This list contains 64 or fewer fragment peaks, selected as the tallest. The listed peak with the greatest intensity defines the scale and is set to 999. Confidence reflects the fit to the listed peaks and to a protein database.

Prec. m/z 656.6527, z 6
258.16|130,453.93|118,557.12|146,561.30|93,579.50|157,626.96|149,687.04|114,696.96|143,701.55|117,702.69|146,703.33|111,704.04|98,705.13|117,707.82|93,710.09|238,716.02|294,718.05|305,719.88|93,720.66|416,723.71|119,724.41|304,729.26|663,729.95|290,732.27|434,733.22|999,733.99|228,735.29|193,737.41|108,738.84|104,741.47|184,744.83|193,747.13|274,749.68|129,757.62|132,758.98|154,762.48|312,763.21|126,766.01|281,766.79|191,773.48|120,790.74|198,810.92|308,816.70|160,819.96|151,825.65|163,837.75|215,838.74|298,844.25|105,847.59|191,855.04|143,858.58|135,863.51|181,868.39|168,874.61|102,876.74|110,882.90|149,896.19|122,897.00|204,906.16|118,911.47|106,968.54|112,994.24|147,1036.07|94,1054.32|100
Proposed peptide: none found
Neutral mass: 3933.873 Da

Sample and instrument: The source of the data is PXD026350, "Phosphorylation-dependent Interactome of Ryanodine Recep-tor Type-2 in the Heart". Organism: Mus musculus. Sample conditions: material: heart ventricle lysate. The proteins underwent trypsin digestion. Run on LTQ Orbitrap Discovery, fragmented with CID. Fragment tolerance: 0.5 m/z.